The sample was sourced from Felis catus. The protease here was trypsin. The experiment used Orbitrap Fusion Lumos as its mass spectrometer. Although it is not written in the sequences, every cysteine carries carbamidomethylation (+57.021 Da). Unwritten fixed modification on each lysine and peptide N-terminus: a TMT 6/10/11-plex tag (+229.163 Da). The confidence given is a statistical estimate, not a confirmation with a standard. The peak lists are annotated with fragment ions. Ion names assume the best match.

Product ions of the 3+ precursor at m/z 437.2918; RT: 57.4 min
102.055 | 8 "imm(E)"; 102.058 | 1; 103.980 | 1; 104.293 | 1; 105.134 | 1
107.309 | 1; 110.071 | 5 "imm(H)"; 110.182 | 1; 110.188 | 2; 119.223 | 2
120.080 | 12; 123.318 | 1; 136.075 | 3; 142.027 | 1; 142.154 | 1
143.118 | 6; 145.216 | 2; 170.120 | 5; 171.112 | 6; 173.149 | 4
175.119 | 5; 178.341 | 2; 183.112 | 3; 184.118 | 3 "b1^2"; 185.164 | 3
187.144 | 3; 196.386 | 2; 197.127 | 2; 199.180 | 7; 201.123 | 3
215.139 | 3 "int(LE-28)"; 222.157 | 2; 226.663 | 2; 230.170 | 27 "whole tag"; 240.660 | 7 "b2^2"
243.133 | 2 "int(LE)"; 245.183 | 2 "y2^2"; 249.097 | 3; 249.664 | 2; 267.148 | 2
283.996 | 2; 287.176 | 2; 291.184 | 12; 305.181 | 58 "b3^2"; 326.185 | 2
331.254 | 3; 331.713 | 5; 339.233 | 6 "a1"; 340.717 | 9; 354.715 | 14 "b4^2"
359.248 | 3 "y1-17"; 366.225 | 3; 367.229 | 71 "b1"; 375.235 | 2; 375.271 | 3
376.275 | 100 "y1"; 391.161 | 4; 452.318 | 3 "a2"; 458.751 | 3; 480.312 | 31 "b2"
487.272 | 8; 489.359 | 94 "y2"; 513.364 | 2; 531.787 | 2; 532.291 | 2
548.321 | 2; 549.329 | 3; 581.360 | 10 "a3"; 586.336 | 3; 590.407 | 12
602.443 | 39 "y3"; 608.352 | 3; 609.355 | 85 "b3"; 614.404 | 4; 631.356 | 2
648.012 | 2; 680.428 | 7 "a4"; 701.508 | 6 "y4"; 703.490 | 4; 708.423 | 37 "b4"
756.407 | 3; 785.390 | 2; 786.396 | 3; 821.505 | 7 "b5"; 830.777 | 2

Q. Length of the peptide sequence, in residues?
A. The peptide is 7 residues long.

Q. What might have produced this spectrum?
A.
1. HLEVLIK, probability 98%

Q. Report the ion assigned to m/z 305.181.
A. m/z 305.181, ion b3^2, the first 3 residues (HLE), charge 2+.

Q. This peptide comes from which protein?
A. Sterol carrier protein 2 (SCP2, A0ABI7ZBT2), residues 161 to 167.

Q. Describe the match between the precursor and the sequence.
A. Theory gives m/z 437.2918; the error is then +0.1 ppm.

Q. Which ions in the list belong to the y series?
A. y1, y2, y3 and y4.